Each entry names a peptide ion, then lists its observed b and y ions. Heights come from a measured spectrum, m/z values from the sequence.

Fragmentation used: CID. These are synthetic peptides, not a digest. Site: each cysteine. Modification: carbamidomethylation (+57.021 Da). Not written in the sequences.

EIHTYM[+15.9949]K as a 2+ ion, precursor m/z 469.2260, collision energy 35
• peak 147.113 / 55 (y1)
• peak 241.124 / 3 (b4 2+)
• peak 243.134 / 101 (b2)
• peak 294.148 / 55 (y2)
• peak 322.656 / 23 (b5 2+)
• peak 348.163 / 999 (y5 2+)
• peak 380.193 / 184 (b3)
• peak 396.173 / 75 (b6 2+)
• peak 404.705 / 411 (y6 2+)
• peak 457.212 / 390 (y3)
• peak 481.241 / 27 (b4)
• peak 558.259 / 521 (y4)
• peak 644.304 / 137 (b5)
• peak 695.318 / 382 (y5)
• peak 791.339 / 137 (b6)
• peak 808.402 / 17 (y6)

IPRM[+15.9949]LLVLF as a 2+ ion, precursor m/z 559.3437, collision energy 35
• peak 166.086 / 38 (y1)
• peak 279.170 / 507 (y2)
• peak 314.186 / 4 (b5 2+)
• peak 370.728 / 22 (b6 2+)
• peak 378.239 / 58 (y3)
• peak 420.262 / 740 (b7 2+)
• peak 454.275 / 12 (y7 2+)
• peak 476.804 / 839 (b8 2+)
• peak 491.323 / 18 (y4)
• peak 502.802 / 66 (y8 2+)
• peak 514.281 / 65 (b4)
• peak 604.407 / 11 (y5)
• peak 627.365 / 78 (b5)
• peak 740.449 / 116 (b6)
• peak 839.517 / 999 (b7)
• peak 907.543 / 16 (y7)
• peak 952.601 / 174 (b8)
• peak 1004.596 / 5 (y8)

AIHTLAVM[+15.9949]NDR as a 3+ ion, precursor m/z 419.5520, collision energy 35
• peak 175.119 / 96 (y1)
• peak 185.128 / 118 (b2)
• peak 212.121 / 11 (b4 2+)
• peak 268.663 / 16 (b5 2+)
• peak 276.116 / 335 (y4 2+)
• peak 290.146 / 151 (y2)
• peak 304.182 / 102 (b6 2+)
• peak 322.187 / 42 (b3)
• peak 325.650 / 593 (y5 2+)
• peak 353.716 / 296 (b7 2+)
• peak 361.169 / 111 (y6 2+)
• peak 404.189 / 576 (y3)
• peak 423.235 / 12 (b4)
• peak 427.234 / 111 (b8 2+)
• peak 484.255 / 23 (b9 2+)
• peak 536.319 / 106 (b5)
• peak 536.764 / 106 (y9 2+)
• peak 541.769 / 92 (b10 2+)
• peak 551.224 / 999 (y4)
• peak 593.306 / 47 (y10 2+)
• peak 607.356 / 616 (b6)
• peak 650.293 / 76 (y5)
• peak 706.425 / 215 (b7)
• peak 721.330 / 17 (y6)
• peak 834.414 / 2 (y7)
• peak 853.460 / 5 (b8)

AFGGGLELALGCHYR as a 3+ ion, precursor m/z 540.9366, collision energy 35
• peak 175.119 / 17 (y1)
• peak 219.113 / 999 (b2)
• peak 238.124 / 5 (y3 2+)
• peak 276.134 / 117 (b3)
• peak 318.140 / 8 (y4 2+)
• peak 333.156 / 44 (b4)
• peak 338.182 / 39 (y2)
• peak 346.650 / 43 (y5 2+)
• peak 390.177 / 31 (b5)
• peak 403.192 / 37 (y6 2+)
• peak 438.711 / 46 (y7 2+)
• peak 475.241 / 90 (y3)
• peak 495.253 / 124 (y8 2+)
• peak 503.261 / 130 (b6)
• peak 559.774 / 111 (y9 2+)
• peak 616.316 / 158 (y10 2+)
• peak 632.304 / 56 (b7)
• peak 635.272 / 27 (y4)
• peak 642.314 / 11 (b13 2+)
• peak 644.827 / 202 (y11 2+)
• peak 673.338 / 327 (y12 2+)
• peak 692.293 / 123 (y5)
• peak 723.845 / 12 (b14 2+)
• peak 745.388 / 46 (b8)
• peak 775.383 / 521 (y14 2+)
• peak 805.377 / 48 (y6)
• peak 816.425 / 18 (b9)
• peak 876.414 / 20 (y7)
• peak 929.509 / 10 (b10)
• peak 986.531 / 2 (b11)
• peak 989.499 / 10 (y8)
• peak 1118.541 / 3 (y9)
• peak 1231.625 / 1 (y10)
• peak 1288.647 / 1 (y11)
• peak 1345.668 / 1 (y12)

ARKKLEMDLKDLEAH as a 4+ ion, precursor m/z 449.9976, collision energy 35
• peak 156.077 / 53 (y1)
• peak 199.811 / 1 (b5 3+)
• peak 227.114 / 60 (y2)
• peak 228.146 / 15 (b2)
• peak 235.124 / 4 (y4 2+)
• peak 242.671 / 58 (b4 2+)
• peak 286.506 / 1 (b7 3+)
• peak 292.637 / 9 (y5 2+)
• peak 299.213 / 24 (b5 2+)
• peak 314.163 / 2 (y8 3+)
• peak 324.848 / 2 (b8 3+)
• peak 356.156 / 90 (y3)
• peak 356.240 / 90 (b3)
• peak 356.685 / 90 (y6 2+)
• peak 357.843 / 13 (y9 3+)
• peak 362.543 / 3 (b9 3+)
• peak 363.735 / 31 (b6 2+)
• peak 405.241 / 33 (b10 3+)
• peak 413.227 / 999 (y7 2+)
• peak 429.255 / 47 (b7 2+)
• peak 438.552 / 61 (y11 3+)
• peak 443.583 / 54 (b11 3+)
• peak 469.241 / 67 (y4)
• peak 481.250 / 52 (y12 3+)
• peak 481.278 / 52 (b12 3+)
• peak 484.335 / 23 (b4)
• peak 486.768 / 921 (b8 2+)
• peak 523.948 / 2 (y13 3+)
• peak 524.292 / 69 (b13 3+)
• peak 536.261 / 20 (y9 2+)
• peak 543.310 / 236 (b9 2+)
• peak 547.971 / 62 (b14 3+)
• peak 575.982 / 4 (y14 3+)
• peak 584.267 / 233 (y5)
• peak 597.419 / 19 (b5)
• peak 600.782 / 22 (y10 2+)
• peak 607.358 / 74 (b10 2+)
• peak 657.324 / 28 (y11 2+)
• peak 664.871 / 16 (b11 2+)
• peak 712.362 / 21 (y6)
• peak 721.371 / 10 (y12 2+)
• peak 721.413 / 10 (b12 2+)
• peak 726.462 / 7 (b6)
• peak 785.419 / 1 (y13 2+)
• peak 785.935 / 5 (b13 2+)
• peak 821.453 / 1 (b14 2+)
• peak 825.446 / 2 (y7)
• peak 857.503 / 3 (b7)
• peak 863.469 / 1 (y14 2+)
• peak 940.473 / 1 (y8)
• peak 972.530 / 3 (b8)
• peak 1071.514 / 1 (y9)
• peak 1085.614 / 2 (b9)
• peak 1200.557 / 1 (y10)

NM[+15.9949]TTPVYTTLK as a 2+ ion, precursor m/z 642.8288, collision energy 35
• peak 260.197 / 7 (y2)
• peak 262.086 / 273 (b2)
• peak 313.181 / 1 (y5 2+)
• peak 361.245 / 26 (y3)
• peak 363.133 / 48 (b3)
• peak 411.242 / 54 (y7 2+)
• peak 462.292 / 87 (y4)
• peak 464.181 / 118 (b4)
• peak 512.290 / 1 (y9 2+)
• peak 561.234 / 6 (b5)
• peak 585.807 / 43 (y10 2+)
• peak 625.356 / 556 (y5)
• peak 660.302 / 8 (b6)
• peak 724.424 / 11 (y6)
• peak 821.477 / 999 (y7)
• peak 823.365 / 40 (b7)
• peak 922.524 / 288 (y8)
• peak 924.413 / 21 (b8)
• peak 1023.572 / 641 (y9)
• peak 1025.461 / 22 (b9)
• peak 1138.545 / 13 (b10)
• peak 1170.608 / 1 (y10)